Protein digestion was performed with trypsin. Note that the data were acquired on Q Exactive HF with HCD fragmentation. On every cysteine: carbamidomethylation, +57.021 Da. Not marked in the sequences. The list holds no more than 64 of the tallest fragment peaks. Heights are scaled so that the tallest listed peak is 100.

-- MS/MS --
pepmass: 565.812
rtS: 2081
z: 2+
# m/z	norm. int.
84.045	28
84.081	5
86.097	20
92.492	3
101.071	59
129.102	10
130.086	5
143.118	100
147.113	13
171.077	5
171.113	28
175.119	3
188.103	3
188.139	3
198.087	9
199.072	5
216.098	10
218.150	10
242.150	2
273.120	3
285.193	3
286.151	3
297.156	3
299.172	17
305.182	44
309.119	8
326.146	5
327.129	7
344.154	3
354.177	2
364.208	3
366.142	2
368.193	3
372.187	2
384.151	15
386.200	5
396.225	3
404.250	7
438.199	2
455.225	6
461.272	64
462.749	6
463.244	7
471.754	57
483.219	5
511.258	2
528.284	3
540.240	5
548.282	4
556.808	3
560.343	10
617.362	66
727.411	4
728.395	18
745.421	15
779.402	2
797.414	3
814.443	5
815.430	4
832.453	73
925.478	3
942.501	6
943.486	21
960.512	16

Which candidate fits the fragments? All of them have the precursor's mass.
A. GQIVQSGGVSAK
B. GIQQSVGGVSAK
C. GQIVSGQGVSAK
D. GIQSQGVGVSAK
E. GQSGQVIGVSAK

D.

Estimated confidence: 99%
Fragment ions: imm(Q-NH3) at 84.045 | imm(K-NH3) at 84.081 | imm(L/I) at 86.097 | imm(Q) at 101.071 | y1-H2O at 129.102 | y1-NH3 at 130.086 | a2 at 143.118 | y1 at 147.113 | b2 at 171.113 | int(QS-CO) at 188.103 | int(QS-H2O) at 198.087 | int(QS) at 216.098 | y2 at 218.150 | int(IQ) at 242.150 | int(SQG) at 273.120 | b3 at 299.172 | y3 at 305.182 | int(QSQ-H2O) at 326.146 | int(QSQ) at 344.154 | y8-H2O^2 at 364.208 | b4-H2O at 368.193 | int(SQGV) at 372.187 | b4 at 386.200 | y4 at 404.250 | y5 at 461.272 | y10-H2O^2 at 471.754 | parent-H2O^2 at 556.808 | y6 at 560.343 | y7 at 617.362 | y8-H2O at 727.411 | y8-NH3 at 728.395 | y8 at 745.421 | y9-H2O at 814.443 | y9-NH3 at 815.430 | y9 at 832.453 | y10-H2O at 942.501 | y10-NH3 at 943.486 | y10 at 960.512